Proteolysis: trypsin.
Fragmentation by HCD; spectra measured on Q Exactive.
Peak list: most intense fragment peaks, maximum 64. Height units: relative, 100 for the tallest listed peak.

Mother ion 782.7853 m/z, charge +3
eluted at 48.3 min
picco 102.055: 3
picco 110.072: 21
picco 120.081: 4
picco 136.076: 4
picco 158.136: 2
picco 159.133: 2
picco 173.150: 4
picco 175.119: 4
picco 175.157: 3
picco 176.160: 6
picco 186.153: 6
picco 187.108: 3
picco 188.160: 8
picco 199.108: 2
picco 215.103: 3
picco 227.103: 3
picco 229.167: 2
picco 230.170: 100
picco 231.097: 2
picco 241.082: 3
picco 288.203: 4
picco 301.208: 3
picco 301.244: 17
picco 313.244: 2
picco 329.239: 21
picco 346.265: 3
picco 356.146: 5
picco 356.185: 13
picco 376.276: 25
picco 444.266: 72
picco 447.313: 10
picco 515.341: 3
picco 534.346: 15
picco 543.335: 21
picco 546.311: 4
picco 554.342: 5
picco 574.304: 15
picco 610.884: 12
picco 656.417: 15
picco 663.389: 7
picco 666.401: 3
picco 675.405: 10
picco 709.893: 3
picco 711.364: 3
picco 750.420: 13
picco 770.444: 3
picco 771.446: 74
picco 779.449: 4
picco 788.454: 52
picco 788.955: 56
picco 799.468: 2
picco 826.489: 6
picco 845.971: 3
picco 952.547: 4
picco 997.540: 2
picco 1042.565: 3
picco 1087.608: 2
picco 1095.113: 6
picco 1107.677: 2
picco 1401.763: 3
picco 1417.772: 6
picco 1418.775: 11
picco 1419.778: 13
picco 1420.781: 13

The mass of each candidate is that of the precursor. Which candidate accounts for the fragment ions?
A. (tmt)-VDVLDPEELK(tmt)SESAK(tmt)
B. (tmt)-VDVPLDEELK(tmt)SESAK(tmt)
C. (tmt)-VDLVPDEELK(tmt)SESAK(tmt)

A
Match counts for b and y ions: 17 for A, 13 for B and 14 for C.

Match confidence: 99%
What each peak is: 102.055: immonium E | 187.108: DV-CO internal | 199.108: PE-CO internal | 215.103: DV internal | 227.103: PE internal | 230.170: tag ion | 301.244: a1 | 329.239: b1 | 356.146: PEE internal | 376.276: y1 | 444.266: b2 | 447.313: y2 | 515.341: a3 | 534.346: y3 | 543.335: b3 | 554.342: y6++ | 610.884: y7++ | 656.417: b4 | 663.389: y4 | 666.401: y8-H2O++ | 675.405: y8++ | 750.420: y5 | 771.446: b5 | 779.449: y10-H2O++ | 788.454: y10++ | 788.955: y10++ isotope | 826.489: PEELK(tmt) internal | 845.971: y11++ | 997.540: b7 | 1107.677: y6